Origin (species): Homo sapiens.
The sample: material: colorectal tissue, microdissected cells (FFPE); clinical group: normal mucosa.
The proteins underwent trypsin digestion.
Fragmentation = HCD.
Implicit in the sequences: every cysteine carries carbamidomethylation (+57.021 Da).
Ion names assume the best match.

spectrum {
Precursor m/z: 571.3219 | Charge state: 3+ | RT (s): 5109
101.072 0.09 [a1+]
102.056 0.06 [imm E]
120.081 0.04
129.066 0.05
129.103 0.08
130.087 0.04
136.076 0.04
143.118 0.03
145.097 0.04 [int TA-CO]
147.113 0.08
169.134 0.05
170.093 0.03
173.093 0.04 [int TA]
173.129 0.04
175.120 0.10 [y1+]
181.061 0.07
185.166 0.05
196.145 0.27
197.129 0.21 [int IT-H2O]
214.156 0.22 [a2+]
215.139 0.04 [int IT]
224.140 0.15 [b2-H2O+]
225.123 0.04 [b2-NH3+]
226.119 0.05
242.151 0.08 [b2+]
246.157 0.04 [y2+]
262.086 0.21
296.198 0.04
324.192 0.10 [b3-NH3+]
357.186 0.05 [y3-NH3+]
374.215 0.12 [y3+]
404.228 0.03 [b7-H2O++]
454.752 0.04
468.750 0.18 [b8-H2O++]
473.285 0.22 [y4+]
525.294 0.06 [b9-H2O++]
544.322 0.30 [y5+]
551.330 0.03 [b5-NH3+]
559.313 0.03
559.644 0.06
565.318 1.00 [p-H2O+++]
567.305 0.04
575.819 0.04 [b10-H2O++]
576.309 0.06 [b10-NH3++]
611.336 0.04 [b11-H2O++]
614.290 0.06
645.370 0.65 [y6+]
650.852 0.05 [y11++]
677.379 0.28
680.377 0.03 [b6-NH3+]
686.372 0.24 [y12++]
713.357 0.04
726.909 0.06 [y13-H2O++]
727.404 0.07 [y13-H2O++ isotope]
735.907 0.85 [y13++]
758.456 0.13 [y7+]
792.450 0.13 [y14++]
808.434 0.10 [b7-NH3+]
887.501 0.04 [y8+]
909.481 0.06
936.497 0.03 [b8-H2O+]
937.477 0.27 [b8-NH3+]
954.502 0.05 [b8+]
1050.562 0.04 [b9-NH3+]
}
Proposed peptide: QLVAREQEITAVQAR (prob. 99%)
Calculated monoisotopic mass: 1710.9377 Da; Precursor error: +3.6 ppm; Explained intensity: 77%; Cleavages seen: 12 of 14; From protein: Ribosome-binding protein 1 (RRBP1, Q9P2E9); Residues: 747-761; Protein's organism: Homo sapiens; Measured neutral mass: 1710.944 Da; Order not shown by the fragments: R5-Q7